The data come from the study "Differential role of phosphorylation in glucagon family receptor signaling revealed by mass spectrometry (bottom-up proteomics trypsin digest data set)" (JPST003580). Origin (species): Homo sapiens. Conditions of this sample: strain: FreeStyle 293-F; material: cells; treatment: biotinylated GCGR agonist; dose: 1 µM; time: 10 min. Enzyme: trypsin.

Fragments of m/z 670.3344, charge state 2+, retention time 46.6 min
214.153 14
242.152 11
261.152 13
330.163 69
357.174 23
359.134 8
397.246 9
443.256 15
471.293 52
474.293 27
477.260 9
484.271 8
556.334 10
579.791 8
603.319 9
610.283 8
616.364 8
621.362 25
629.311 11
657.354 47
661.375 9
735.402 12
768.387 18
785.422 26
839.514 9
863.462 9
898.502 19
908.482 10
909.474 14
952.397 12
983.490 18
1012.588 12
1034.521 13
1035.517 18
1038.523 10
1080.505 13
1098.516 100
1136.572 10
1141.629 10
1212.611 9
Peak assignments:
a2+	214.153
b2+	242.152
b3+	357.174
y4+	474.293
y5+	621.362
y6+	735.402
y8+	983.490
y9-CH4SO+	1034.521
y9-H2O+	1080.505
y9+	1098.516
Best candidate: [+57.0215]-ALDTM[+15.9949]NFDVIK
Probability: 0.70
Close rivals: other 0.30